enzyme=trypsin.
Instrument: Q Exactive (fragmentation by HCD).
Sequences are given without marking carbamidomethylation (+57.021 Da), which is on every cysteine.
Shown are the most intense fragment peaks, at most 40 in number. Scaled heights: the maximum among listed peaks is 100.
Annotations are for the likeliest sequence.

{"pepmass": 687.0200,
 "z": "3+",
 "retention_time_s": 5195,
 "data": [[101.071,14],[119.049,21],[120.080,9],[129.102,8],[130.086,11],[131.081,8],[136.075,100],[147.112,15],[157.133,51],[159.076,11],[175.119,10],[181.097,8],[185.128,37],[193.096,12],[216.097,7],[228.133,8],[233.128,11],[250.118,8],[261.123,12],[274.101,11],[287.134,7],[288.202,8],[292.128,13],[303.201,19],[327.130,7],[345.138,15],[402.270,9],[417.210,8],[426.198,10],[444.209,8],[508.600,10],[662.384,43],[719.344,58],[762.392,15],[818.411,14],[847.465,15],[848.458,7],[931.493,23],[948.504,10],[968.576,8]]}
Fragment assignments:
147.112	y1
303.201	y3
402.270	y4
662.384	y6
847.465	y8
948.504	y9
185.128	b2
129.102	y1-H2O
130.086	y1-NH3
931.493	y9-NH3
157.133	a2
131.081	int(TG-CO)
159.076	int(TG)
216.097	int(TN)
233.128	int(PY-CO)
261.123	int(PY)
287.134	int(TGQ)
292.128	int(YQ)
417.210	int(PYVG)
101.071	imm Q
136.075	imm Y
Suggested sequence: ALYQTNTVGYTGQPYVGVK - 90%
Formula: C94H143N23O29
Explained intensity: 64%
Bond coverage: 7 of 18
Neutral mass: 2058.038 Da
Specificity: one end was not made by the enzyme
Order not fixed by the main ion series: A1-L2, Y3-Y10, G12-Q13, P14-Y15, G17-V18